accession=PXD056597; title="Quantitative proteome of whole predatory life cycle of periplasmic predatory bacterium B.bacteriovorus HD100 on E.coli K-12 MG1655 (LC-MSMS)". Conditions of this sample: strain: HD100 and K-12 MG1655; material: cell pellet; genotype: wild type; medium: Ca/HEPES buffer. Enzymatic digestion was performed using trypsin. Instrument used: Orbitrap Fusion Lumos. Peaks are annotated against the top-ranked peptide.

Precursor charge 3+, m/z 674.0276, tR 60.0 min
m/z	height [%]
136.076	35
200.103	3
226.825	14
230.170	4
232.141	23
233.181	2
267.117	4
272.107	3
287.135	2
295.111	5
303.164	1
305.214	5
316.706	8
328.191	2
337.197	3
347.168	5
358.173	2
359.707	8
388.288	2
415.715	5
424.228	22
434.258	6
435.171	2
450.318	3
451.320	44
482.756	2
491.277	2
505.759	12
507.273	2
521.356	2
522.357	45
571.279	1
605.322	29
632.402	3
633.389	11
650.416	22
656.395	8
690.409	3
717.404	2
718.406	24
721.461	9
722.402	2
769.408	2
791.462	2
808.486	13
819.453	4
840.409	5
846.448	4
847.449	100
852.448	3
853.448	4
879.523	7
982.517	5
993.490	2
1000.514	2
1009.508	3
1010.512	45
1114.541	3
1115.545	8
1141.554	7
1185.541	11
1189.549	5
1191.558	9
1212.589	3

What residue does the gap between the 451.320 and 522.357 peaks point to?
The gap comes to 71.037. The residue that fits is alanine (A), residue mass 71.037.

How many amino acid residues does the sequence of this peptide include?
13 residues.

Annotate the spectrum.
451.320,y1
522.357,y2
650.416,y3
808.486,y5
879.523,y6
434.258,b1
491.277,b2
605.322,b3
718.406,b4
847.449,b5
1010.512,b6
1141.554,b7
1212.589,b8
632.402,y3-H2O
633.389,y3-NH3
791.462,y5-NH3
993.490,b6-NH3
690.409,a4
819.453,a5
982.517,a6
200.103,internal-AQ
267.117,internal-YM-CO
287.135,internal-SAQ
295.111,internal-YM
358.173,internal-ASAQ
136.076,imm(Y)
305.214,intact tag

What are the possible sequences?
[+304.2071]-EGNLEYMASAQAK[+304.2071]
Estimated confidence: almost certain